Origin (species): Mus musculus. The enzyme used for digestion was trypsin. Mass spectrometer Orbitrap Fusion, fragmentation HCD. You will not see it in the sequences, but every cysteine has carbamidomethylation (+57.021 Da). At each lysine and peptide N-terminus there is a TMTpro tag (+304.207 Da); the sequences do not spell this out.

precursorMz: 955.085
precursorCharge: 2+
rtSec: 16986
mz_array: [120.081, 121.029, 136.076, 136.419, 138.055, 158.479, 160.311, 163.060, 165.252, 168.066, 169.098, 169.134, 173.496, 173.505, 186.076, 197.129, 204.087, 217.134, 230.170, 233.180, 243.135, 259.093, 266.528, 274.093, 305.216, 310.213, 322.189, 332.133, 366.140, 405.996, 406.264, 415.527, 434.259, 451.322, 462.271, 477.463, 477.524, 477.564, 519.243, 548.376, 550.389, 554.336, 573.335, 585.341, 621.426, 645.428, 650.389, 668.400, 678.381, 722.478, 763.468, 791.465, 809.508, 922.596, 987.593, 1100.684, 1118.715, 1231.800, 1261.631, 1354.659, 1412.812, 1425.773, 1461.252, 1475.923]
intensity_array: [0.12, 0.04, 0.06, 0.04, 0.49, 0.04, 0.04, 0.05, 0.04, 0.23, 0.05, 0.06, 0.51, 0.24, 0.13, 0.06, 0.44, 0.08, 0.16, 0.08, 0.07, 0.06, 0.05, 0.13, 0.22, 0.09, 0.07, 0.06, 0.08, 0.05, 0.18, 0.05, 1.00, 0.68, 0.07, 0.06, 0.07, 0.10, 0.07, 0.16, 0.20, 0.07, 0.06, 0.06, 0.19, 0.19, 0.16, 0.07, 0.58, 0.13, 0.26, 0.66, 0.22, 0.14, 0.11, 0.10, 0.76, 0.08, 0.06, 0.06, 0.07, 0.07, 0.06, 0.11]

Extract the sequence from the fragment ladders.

The 2+ precursor at m/z 955.085 corresponds to a neutral mass of 1908.155 Da.

y series | from C-terminus | start H2O + H+ (19.018):
y1 451.322: +432.304 = K(+304.21)
y2 550.389: +99.067 = V
y3 621.426: +71.037 = A
y4 722.478: +101.052 = T
y5 809.508: +87.030 = S
y6 922.596: +113.088 = L/I
y8 1118.715: +196.119 = a mass that would fit P + V
y9 1231.800: +113.085 = L/I
y11 1475.923: +244.123 = a mass that would fit F + P, or L/I + M
From the last y ion up to MH+: 433.24 = E with the terminal +304.21

From the N-terminus, the b series, with one proton (1.007) as its origin:
b1 434.259: +433.252 = E with the terminal +304.21
b3 678.381: +244.122 = a mass that would fit F + P, or L/I + M
b4 791.465: +113.084 = L/I
b6 987.593: +196.128 = a mass that would fit P + V

Partial sequence: E<gap 244.122>L<gap 196.128>LSTAVK. I and L are not distinguished.

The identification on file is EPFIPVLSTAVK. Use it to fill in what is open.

PF accounts for the 244.122 gap (calc. 244.121).
PV accounts for the 196.128 gap (calc. 196.121).
Total: 1908.158 Da calculated, 1908.155 Da from the precursor.

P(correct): 99%
What each peak is: y1 451.322; y2 550.389; y3 621.426; y4 722.478; y5 809.508; y6 922.596; y8 1118.715; y9 1231.800; y11 1475.923; b1 434.259; b3 678.381; b4 791.465; b6 987.593; a1 406.264; a3 650.389; a4 763.468; internal PV-CO 169.134; internal PV 197.129; internal IPV 310.213; internal PFIPV 554.336; immonium F 120.081; whole tag 305.216